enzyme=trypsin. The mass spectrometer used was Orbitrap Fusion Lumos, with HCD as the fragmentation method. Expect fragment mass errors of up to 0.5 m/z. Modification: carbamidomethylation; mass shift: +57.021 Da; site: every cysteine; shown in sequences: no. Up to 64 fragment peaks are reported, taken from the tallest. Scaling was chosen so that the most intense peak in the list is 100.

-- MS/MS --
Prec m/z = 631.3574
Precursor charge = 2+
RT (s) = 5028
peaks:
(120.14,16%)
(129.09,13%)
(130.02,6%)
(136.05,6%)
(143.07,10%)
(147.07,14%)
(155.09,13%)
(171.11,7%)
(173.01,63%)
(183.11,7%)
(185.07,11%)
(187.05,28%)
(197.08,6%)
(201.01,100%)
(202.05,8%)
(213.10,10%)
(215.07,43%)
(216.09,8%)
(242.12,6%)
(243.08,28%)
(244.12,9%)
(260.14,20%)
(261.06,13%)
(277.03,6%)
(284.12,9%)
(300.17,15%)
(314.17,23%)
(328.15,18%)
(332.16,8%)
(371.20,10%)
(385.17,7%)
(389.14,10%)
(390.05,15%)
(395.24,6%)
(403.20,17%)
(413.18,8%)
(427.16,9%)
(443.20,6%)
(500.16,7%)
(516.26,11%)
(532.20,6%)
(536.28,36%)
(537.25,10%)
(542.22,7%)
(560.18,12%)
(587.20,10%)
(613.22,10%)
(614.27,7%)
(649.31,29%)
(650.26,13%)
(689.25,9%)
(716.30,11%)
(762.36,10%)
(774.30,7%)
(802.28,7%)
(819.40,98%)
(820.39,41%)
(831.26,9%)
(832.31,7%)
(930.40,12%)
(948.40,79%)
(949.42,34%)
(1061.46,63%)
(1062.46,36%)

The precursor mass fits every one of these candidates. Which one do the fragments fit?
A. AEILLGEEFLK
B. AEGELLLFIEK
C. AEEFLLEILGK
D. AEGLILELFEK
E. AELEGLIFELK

Select E (AELEGLIFELK). How many b and y ions match? 8 for A, 9 for B, 4 for C, 6 for D and 14 for E.

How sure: confident
Matched peaks: {"y1": 147.07, "y2": 260.14, "y3": 389.14, "y4": 536.28, "y5": 649.31, "y6": 762.36, "y7": 819.40, "y8": 948.40, "y9": 1061.46, "b2": 201.01, "b3": 314.17, "b4": 443.20, "b5": 500.16, "b6": 613.22, "y1-H2O": 129.09, "y2-H2O": 242.12, "y2-NH3": 243.08, "y3-H2O": 371.20, "b2-H2O": 183.11, "a2": 173.01, "Imm-F": 120.14, "y4 iso1": 537.25, "y5 iso1": 650.26, "y7 iso1": 820.39, "y8 iso1": 949.42, "y9 iso1": 1062.46}